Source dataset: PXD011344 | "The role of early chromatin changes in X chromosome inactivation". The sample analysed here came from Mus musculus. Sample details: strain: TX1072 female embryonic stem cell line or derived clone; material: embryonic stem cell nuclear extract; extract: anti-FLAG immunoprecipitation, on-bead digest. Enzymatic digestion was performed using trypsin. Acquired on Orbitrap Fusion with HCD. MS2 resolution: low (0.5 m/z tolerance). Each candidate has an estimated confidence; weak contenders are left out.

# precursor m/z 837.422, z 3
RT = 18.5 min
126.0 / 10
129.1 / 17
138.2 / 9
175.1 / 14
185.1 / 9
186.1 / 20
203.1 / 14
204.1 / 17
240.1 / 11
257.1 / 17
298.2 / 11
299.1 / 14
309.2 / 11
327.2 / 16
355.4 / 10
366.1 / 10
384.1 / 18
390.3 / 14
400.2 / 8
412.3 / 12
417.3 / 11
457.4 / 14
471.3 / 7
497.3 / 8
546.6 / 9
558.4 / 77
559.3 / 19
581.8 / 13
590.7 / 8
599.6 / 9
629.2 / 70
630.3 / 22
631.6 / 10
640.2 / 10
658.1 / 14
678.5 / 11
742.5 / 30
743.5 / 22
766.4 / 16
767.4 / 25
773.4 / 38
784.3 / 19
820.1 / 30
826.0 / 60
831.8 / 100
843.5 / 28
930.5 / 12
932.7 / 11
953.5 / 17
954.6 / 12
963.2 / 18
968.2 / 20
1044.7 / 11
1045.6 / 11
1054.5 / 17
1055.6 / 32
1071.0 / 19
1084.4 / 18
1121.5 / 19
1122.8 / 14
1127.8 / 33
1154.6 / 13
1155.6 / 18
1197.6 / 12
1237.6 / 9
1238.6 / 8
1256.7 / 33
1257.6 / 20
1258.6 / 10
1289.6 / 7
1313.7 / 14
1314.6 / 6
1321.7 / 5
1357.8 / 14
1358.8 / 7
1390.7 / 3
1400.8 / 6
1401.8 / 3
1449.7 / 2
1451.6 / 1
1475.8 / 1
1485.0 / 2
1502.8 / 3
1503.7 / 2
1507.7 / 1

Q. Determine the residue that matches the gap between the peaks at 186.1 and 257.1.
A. That is a gap of 71.0, so it matches alanine (A) (residue mass 71.0).

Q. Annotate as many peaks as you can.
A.
129.1  y1-18 or b3^2
186.1  b2
240.1  b3-17
257.1  b3
327.2  b4-17
384.1  b5-17
558.4  y5
559.3  y5 isotope
599.6  b13^2
629.2  y6 or y12^2
742.5  y7
766.4  b9-18
767.4  b9-17
784.3  b9
831.8  p-18^3
843.5  y8
930.5  y9
932.7  b20-18^2
1055.6  y21^2
1084.4  y22^2
1127.8  y23^2
1197.6  b13
1237.6  b14-17
1256.7  y12
1257.6  y12 isotope
1313.7  y13
1314.6  y13 isotope
1400.8  y14
1401.8  y14 isotope

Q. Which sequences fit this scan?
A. QGASGPSKAPQTSGPDNSTLAPSNLK [very strong]

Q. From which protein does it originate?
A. Zinc finger protein 217 (Zfp217, Q3U0X6), residues 788 to 813.

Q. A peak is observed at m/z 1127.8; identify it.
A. The annotation at m/z 1127.8 is y23^2, which stands for the last 23 residues (SGPSKAPQTSGPDNSTLAPSNLK), charge 2+.